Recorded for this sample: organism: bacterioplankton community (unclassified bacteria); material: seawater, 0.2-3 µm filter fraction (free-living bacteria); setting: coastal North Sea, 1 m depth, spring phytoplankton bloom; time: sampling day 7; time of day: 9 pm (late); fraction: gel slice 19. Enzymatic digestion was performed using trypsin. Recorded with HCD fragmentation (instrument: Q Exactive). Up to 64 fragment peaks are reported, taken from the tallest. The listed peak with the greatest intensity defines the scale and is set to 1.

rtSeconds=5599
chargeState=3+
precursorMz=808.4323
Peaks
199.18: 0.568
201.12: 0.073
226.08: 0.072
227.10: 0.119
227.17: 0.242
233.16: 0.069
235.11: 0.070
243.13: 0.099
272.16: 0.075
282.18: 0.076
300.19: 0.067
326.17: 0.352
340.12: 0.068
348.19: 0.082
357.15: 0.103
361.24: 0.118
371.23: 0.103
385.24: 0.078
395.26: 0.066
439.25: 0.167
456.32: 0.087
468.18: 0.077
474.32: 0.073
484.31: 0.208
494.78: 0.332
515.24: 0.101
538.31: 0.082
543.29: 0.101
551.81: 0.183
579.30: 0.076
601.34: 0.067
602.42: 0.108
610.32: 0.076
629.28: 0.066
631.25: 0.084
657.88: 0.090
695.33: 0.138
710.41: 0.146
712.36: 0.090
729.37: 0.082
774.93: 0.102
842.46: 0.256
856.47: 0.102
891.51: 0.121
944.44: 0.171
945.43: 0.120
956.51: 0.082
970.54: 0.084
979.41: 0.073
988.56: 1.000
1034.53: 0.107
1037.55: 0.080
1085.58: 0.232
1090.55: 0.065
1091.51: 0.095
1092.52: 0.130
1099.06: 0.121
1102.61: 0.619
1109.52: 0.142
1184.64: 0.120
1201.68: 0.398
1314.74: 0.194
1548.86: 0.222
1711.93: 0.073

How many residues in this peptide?
Peptide length = 21 residues.

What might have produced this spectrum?
LLENNQYSFIVNPSSDKITIK (prob. 0.99)

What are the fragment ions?
199.18 -> a2, 227.17 -> b2, 235.11 -> SF internal, 243.13 -> LE internal, 348.19 -> SFI internal, 357.15 -> NNQ internal, 361.24 -> y3, 456.32 -> y4-H2O, 474.32 -> y4, 494.78 -> y9²⁺, 515.24 -> PSSDK internal, 543.29 -> y10-NH3²⁺, 551.81 -> y10²⁺, 601.34 -> y11²⁺, 602.42 -> y5, 657.88 -> y12²⁺, 695.33 -> b6-NH3, 712.36 -> b6, 774.93 -> y14²⁺, 856.47 -> y15²⁺, 891.51 -> y8, 944.44 -> b8-H2O, 945.43 -> b8-NH3, 970.54 -> y9-H2O, 988.56 -> y9, 1034.53 -> y18²⁺, 1085.58 -> y10-NH3, 1090.55 -> y19-NH3²⁺, 1091.51 -> b9-H2O, 1092.52 -> b9-H2O+i, 1099.06 -> y19²⁺, 1102.61 -> y10, 1109.52 -> b9, 1184.64 -> y11-NH3, 1201.68 -> y11, 1548.86 -> y14, 1711.93 -> y15

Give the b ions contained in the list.
b2, b6 and b9.